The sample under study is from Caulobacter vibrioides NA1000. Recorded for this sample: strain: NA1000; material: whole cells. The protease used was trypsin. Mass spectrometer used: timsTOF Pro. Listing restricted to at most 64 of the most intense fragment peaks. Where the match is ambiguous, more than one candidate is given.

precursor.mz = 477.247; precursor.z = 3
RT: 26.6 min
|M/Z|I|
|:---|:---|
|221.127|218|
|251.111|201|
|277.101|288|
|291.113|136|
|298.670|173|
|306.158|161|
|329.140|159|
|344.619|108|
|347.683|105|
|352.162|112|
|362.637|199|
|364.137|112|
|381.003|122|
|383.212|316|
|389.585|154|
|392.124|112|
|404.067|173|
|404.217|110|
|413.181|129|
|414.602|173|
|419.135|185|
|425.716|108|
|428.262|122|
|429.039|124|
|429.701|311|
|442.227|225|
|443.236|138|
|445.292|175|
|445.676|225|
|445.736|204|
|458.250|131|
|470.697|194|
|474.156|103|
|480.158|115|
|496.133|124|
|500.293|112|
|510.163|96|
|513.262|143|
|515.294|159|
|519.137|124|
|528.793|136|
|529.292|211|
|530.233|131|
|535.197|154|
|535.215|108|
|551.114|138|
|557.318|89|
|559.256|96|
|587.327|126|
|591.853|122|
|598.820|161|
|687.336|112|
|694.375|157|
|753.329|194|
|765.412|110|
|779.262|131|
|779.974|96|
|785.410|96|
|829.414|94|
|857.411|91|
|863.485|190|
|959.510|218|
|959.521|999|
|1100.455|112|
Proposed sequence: TNASPPPAHVPWR
Assignment confidence: 0.99
Not ruled out: nothing close
Mods: none; Elemental formula: C65H96N20O17; Calculated mass: 1428.7262 Da; Share of listed intensity explained: 22%; Protein match: Bcr/CflA family efflux transporter (CCNA_01288, A0A0H3C6Z2); Position in protein: 2-14; Taxon: Caulobacter vibrioides; Measured neutral mass: 1428.719 Da; Order not shown by the fragments: T1-S4, P11-R13
Ion assignments: y8 959.521, y6²⁺ 383.212, internal PAH 306.158, y11-H2O²⁺ 598.820, y5 694.375, y9²⁺ 528.793, y3 458.250, y6 765.412, y4 557.318